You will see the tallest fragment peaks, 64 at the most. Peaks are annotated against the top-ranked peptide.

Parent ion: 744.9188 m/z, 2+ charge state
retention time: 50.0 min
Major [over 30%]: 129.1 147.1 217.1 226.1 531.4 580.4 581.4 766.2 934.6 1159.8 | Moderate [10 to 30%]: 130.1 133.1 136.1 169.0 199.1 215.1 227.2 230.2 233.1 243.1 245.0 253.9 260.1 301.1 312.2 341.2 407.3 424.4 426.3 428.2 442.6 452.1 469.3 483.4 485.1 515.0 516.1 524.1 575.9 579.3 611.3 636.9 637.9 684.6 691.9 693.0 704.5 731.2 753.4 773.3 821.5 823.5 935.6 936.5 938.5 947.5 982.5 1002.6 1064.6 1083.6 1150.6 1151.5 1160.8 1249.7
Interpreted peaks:
147.1	y1 +K
260.1	y2 +I
407.3	y3 +F
579.3	y5 +GD
821.5	y7 +EI
934.6	y8 +L
1159.8	y10 +PK
580.4	y10^2+
636.9	y11^2+ +L
217.1	b2 +TD
129.1	y1-18
243.1	y2-17
199.1	b2-18
312.2	b3-18
1064.6	b10-18
935.6	y8 13C
1160.8	y10 13C
Top candidate: TDLPKLEIGDFIK, high
PTMs: none | Elemental formula: C69H113N15O21 | Precursor mass error: -0.3 ppm | Backbone bonds with an ion: 8 of 12 | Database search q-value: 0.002 | Protein match: Large ribosomal subunit protein bL19 (rplS, B8I7T6) | Residues: 14-26 | Protein's organism: Ruminiclostridium cellulolyticum | Neutral mass: 1487.823 Da | Stretches of unproven order: T1-D2, P4-K5, E7-I8, G9-D10

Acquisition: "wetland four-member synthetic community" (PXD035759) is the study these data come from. Sample conditions: organism: Ruminiclostridium cellulolyticum + Desulfovibrio vulgaris + Methanospirillum hungatei + Methanosaeta concilii; strain: H10 + Hildenborough + JF-1 + GP6; material: cells (quad-culture cell pellet); medium: modified VM medium with 10 g/L cellulose. The proteins had been digested by trypsin. How were the spectra acquired? On LTQ Orbitrap Elite, using HCD. Fragments were measured at unit resolution, so match them within 0.5 m/z.